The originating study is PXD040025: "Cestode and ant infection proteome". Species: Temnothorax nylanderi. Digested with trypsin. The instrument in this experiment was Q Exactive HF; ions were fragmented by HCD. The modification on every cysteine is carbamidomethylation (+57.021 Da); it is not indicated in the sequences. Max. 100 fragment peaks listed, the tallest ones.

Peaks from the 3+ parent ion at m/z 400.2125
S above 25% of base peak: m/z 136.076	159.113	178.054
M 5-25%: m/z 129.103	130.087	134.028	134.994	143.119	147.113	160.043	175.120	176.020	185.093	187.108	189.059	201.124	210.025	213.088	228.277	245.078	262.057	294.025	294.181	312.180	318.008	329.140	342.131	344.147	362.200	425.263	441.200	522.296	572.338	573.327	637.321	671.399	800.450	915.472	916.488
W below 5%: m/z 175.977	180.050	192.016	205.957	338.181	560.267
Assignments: y_1 +R = 175.120, y_2 +H = 312.180, y_3 +L = 425.263, y_4 +F = 572.338, y_5 +V = 671.399, y_6 +E = 800.450, y_7 +D = 915.472, y_8+++ +P = 338.181, b_2 +SV = 187.108, a_2 = 159.113, int PDE = 342.131, int DEV = 344.147, int VPDE = 441.200
Top hit: SVPDEVFLHR
Conf.: 99%
Alternatives: none in contention
Mods: none | Calculated mass: 1197.6142 Da | Precursor mass error: +1.2 ppm | Protein match: Bromodomain-containing protein 4 (LOC112455461, A0A6J1PUZ4) | Observed mass: 1197.616 Da